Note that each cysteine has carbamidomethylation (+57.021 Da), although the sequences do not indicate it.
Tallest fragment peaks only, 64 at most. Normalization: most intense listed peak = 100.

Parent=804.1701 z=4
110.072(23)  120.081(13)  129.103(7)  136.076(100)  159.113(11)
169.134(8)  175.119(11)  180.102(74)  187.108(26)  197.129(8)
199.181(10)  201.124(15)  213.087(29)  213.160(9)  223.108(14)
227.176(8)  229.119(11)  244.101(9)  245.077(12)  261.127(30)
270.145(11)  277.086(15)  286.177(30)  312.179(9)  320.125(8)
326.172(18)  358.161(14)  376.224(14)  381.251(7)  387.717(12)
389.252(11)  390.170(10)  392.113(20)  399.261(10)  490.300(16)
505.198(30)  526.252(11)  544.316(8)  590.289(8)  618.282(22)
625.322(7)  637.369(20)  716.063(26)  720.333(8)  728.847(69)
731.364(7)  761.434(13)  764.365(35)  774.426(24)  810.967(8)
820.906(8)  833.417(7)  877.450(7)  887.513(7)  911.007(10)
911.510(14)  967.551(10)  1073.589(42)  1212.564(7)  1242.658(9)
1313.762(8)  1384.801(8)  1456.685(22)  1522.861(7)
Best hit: IM[Oxidation]EDLLSSYPDLAEVHALEALIHFTK[GG]K (0.98)
Modifications: oxidation on M2 and a diglycine remnant of ubiquitin on K26
Error: +2.7 ppm
Matched intensity: 60%
Measured neutral mass: 3212.651 Da
Stretches of unproven order: I1-M2, S7-Y9, P10-D11, A13-E14, L18-L21, K26-K27
Assigned peaks: 136.076 imm(Y); 1073.589 y18++; 261.127 b2; 505.198 b4; 213.087 int PD; 716.063 y18+++; 774.426 y5; 110.072 imm(H); 618.282 b5; 392.113 int M[Oxidation]ED; 637.369 y4; 326.172 b3-CH4SO; 490.300 y3; 277.086 int M[Oxidation]E; 201.124 int LS; 358.161 int EDL; 911.510 y15++ M+1; 761.434 y12++; 120.081 imm(F); 387.717 y5++; 245.077 int ED; 389.252 y2; 526.252 int PDLAE; 229.119 int DL; 199.181 int LL-CO; 911.007 y15++; 967.551 y16++; 390.170 b3; 590.289 a5; 197.129 b2-CH4SO; 1384.801 y11; 227.176 int LL; 810.967 y13++; 1313.762 y10; 625.322 int PDLAEV; 129.103 y1-H2O; 887.513 y6; 731.364 b6

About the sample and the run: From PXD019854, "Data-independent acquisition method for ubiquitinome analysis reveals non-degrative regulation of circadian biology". The biological source of the sample is Homo sapiens. Experimental condition: strain: U2OS; material: cells; treatment: MG132 (proteasome inhibitor); dose: 10 µM; time: 4 h; medium: DMEM with 10% fetal bovine serum; extract: diGly (K-ε-GG) antibody enrichment; fraction: pool P1. Peptides were generated by digestion with trypsin. Run on Q Exactive, fragmented with HCD.